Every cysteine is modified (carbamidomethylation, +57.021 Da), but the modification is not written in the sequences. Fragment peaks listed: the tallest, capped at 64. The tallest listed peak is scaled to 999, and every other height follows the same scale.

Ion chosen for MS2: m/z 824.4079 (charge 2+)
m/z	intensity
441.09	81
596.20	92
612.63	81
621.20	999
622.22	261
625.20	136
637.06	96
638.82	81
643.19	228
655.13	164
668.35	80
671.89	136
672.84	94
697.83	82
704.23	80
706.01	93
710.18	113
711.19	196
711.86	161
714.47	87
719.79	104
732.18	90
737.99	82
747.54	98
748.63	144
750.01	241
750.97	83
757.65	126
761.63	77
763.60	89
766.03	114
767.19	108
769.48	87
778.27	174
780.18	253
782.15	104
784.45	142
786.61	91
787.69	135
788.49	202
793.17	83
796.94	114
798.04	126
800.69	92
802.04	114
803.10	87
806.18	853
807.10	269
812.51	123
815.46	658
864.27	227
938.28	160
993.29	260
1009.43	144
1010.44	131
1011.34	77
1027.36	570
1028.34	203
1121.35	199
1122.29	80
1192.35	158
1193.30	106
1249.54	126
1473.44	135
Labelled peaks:
m/z 621.20: y4
m/z 864.27: y6 +NE
m/z 993.29: y7 +E
m/z 1121.35: y8 +Q
m/z 1192.35: y9 +A
m/z 711.19: y12 2+ +ASA
m/z 655.13: b7
m/z 1027.36: b10 +ENE
m/z 1473.44: b13 +PFW(ox)
m/z 732.18: y5-H2O
m/z 1009.43: b10-H2O
m/z 815.46: p-H2O 2+
m/z 622.22: y4 iso1
m/z 1028.34: b10 iso1
m/z 1122.29: y8 iso1
m/z 1193.30: y9 iso1
Rank 1: LLASAAQENEPFW(ox)R [0.60] or LLASAAQENEP(ox)FWR [0.10]
These differ only in where the modification sits.
Observed mass: 1646.801 Da

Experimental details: The sample originates from Escherichia coli. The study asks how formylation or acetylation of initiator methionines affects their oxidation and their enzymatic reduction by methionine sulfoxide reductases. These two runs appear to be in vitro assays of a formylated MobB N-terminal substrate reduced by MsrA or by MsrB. In vitro reduction of oxidized formylated substrate by MsrA or MsrB; peptides analysed on a 30 cm C18 nanoLC column with an Easy nLC-1200 coupled to an Orbitrap Fusion Lumos, positive mode, data-dependent acquisition with CID ion-trap MS2. Sample conditions: method: C18 nanoLC, Orbitrap Fusion Lumos, positive mode, DDA CID. Peptides were produced with trypsin as the protease. For these spectra the fragmentation method was CID. Fragments were measured at unit resolution, so match them within 0.5 m/z.